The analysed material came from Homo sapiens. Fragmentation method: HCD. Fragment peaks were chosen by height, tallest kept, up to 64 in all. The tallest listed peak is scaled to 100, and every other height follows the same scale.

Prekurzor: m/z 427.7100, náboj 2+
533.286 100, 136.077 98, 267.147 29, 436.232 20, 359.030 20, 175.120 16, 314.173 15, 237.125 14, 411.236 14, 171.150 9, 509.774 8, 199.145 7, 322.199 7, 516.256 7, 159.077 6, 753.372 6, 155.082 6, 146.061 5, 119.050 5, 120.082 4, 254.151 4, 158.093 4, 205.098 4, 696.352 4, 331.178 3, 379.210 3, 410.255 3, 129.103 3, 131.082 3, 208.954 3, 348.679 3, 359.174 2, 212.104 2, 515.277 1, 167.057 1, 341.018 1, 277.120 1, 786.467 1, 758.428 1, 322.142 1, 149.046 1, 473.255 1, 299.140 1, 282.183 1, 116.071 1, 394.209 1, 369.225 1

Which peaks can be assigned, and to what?
m/z 175.12: y1
m/z 379.21: y3
m/z 436.23: y4
m/z 533.29: y5
m/z 267.15: y5++
m/z 696.35: y6
m/z 348.68: y6++
m/z 753.37: y7
m/z 159.08: b2
m/z 322.14: b3
m/z 158.09: y1-NH3
m/z 516.26: y5-NH3
m/z 131.08: a2
m/z 155.08: int(PG)
m/z 205.10: int(GF)
m/z 212.10: int(PGG)
m/z 359.17: int(PGGF)
m/z 120.08: immonium F
m/z 136.08: immonium Y

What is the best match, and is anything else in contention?
TGYPGGFR
ID confidence: fairly high, 90%
Alternatives: none

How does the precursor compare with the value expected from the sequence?
Theoretical m/z = 427.7114, thus error = -3.3 ppm.

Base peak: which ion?
The ion at m/z 533.286 is y5, corresponding to the last 5 residues (PGGFR), charge 1+.